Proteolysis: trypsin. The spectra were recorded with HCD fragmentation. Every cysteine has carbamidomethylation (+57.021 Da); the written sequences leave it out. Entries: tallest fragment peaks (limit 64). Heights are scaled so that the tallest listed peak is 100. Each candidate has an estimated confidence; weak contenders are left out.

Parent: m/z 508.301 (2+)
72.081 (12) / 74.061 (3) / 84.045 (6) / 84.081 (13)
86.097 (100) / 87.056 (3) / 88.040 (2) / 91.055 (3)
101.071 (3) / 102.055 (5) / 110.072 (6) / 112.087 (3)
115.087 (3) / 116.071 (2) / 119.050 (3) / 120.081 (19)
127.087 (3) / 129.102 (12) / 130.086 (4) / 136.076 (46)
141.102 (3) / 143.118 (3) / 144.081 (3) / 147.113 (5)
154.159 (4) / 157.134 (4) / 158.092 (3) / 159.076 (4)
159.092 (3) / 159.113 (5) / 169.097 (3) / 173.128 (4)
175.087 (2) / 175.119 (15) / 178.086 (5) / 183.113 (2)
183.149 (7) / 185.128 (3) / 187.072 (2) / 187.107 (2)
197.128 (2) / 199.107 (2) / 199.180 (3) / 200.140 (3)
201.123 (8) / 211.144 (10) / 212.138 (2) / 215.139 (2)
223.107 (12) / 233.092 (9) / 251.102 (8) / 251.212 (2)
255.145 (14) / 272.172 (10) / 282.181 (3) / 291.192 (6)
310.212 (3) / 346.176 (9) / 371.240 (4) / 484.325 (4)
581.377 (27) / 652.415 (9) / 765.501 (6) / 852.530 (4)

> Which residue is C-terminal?
Arginine [R].

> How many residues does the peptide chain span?
The peptide is 9 residues long.

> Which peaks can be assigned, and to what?
175.119 y1+, 272.172 y2+, 371.240 y3+, 484.325 y4+, 581.377 y5+, 291.192 y5++, 652.415 y6+, 765.501 y7+, 852.530 y8+, 251.102 b2+, 158.092 y1-NH3+, 255.145 y2-NH3+, 233.092 b2-H2O+, 346.176 b3-H2O+, 223.107 a2+, 141.102 internal AP-CO, 157.134 internal LA-CO, 169.097 internal AP, 173.128 internal SL-CO, 183.113 internal SL-H2O, 183.149 internal PL-CO, 185.128 internal LA, 197.128 internal VP, 201.123 internal SL, 211.144 internal PL, 282.181 internal LAP, 310.212 internal PLV, 72.081 imm(V), 86.097 imm(L/I), 112.087 imm(R-NH3), 136.076 imm(Y)

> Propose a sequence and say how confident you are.
YSLAPLVPR
Est. probability: 0.99
Alternatives: n/a

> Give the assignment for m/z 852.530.
The ion y8+ gives the peak at m/z 852.530; it corresponds to the last 8 residues (SLAPLVPR), charge 1+.

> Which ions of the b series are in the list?
b2.

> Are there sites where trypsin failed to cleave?
No, none.

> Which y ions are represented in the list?
y1, y2, y3, y4, y5, y6, y7 and y8.